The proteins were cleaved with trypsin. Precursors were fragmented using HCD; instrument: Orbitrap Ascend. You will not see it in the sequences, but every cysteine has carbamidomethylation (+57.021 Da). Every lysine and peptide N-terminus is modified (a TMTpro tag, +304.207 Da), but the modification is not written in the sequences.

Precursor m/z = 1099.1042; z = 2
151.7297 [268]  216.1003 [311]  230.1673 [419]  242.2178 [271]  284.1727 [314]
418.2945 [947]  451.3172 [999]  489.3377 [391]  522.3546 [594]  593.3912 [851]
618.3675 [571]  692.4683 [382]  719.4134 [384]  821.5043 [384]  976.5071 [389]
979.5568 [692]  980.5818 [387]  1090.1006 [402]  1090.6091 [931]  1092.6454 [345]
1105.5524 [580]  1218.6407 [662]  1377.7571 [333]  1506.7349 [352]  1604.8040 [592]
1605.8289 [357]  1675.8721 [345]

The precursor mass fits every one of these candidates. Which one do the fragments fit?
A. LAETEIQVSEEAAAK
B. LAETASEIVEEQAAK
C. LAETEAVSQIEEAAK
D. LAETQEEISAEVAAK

D. The counts of b and y ions that match are 9 for A, 10 for B, 9 for C and 15 for D.

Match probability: 0.99
What each peak is: b1+ at 418.2945 | y1+ at 451.3172 | b2+ at 489.3377 | y2+ at 522.3546 | y3+ at 593.3912 | b3+ at 618.3675 | y4+ at 692.4683 | b4+ at 719.4134 | y5+ at 821.5043 | b6+ at 976.5071 | y7+ at 979.5568 | prec-H2O++ at 1090.1006 | prec-NH3++ at 1090.6091 | y8+ at 1092.6454 | b7+ at 1105.5524 | b8+ at 1218.6407 | b12+ at 1604.8040 | b13+ at 1675.8721